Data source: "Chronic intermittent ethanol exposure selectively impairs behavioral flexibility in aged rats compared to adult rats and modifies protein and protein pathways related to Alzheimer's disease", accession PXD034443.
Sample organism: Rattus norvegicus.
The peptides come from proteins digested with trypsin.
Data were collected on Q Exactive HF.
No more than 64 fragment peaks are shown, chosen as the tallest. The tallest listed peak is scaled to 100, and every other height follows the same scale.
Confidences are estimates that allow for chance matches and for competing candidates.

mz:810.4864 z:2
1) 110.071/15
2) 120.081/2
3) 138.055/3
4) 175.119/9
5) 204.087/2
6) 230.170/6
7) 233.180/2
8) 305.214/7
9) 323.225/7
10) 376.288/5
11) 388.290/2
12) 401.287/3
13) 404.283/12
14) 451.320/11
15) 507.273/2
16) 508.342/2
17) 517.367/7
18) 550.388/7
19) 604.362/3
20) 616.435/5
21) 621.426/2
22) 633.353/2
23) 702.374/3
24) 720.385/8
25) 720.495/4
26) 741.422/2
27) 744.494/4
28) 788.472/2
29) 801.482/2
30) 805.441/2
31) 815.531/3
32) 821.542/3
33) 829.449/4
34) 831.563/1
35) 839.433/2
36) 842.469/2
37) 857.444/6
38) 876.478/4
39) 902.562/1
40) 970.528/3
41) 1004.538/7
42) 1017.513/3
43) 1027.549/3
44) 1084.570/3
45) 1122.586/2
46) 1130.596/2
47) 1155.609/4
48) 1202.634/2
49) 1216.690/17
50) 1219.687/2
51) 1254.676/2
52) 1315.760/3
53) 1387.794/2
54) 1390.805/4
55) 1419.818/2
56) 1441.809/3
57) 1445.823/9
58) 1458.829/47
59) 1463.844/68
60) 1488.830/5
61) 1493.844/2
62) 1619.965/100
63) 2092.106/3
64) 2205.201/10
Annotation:
| m/z | ion |
|---|---|
| 175.119 | y1 |
| 305.214 | whole tag |
| 376.288 | a1 |
| 401.287 | y3 |
| 404.283 | b1 |
| 517.367 | b2 |
| 616.435 | b3 |
| 744.494 | b4 |
| 801.482 | parent-H2O++ |
| 805.441 | y7 |
| 815.531 | b5 |
| 876.478 | y8 |
| 902.562 | b6 |
| 1004.538 | y9 |
| 1216.690 | y11 |
| 1219.687 | b9 |
| 1619.965 | parent |
Suggested sequence: (+304.21)-VIVQASTSELLR - 99%
Mods: a TMTpro tag on the N-terminus
Explained intensity: 40%
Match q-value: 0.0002
Protein match: Cyclin-dependent kinase 5 activator 1 (Cdk5r1, P61810)
Protein's organism: Rattus norvegicus